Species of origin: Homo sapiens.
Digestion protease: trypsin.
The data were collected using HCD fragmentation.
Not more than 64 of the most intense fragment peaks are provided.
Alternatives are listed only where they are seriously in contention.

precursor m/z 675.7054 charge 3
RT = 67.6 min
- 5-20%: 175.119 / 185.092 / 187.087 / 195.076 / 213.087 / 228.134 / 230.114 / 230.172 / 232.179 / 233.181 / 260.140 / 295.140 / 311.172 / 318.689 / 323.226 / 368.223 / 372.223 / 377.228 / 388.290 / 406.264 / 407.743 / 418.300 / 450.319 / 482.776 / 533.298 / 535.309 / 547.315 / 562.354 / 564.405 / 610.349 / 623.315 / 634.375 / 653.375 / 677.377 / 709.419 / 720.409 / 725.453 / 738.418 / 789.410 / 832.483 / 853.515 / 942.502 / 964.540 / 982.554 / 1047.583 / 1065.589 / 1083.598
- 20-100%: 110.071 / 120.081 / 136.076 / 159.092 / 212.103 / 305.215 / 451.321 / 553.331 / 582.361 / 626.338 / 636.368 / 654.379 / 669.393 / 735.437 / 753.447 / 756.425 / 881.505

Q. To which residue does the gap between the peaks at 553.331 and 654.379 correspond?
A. Gap: 101.048 | Match: threonine (T) | Residue mass: 101.048

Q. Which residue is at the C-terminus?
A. K, that is, lysine.

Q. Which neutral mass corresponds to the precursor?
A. The m/z less the proton mass (1.00728), all multiplied by 3, is 2024.094 Da.

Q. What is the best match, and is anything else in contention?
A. [+304.2071]-TFTVQTTWSSMK[+304.2071]
Assignment confidence: firm, 99%
Close rivals: none found

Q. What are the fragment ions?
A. 451.321: y1, 582.361: y2, 669.393: y3, 756.425: y4, 942.502: y5, 406.264: b1, 553.331: b2, 654.379: b3, 753.447: b4, 881.505: b5, 982.554: b6, 1083.598: b7, 738.418: y4-H2O, 636.368: b3-H2O, 735.437: b4-H2O, 964.540: b6-H2O, 1065.589: b7-H2O, 725.453: a4, 853.515: a5, 212.103: internal QT-H2O, 228.134: internal VQ, 230.114: internal QT, 120.081: immonium F, 159.092: immonium W, 305.215: intact tag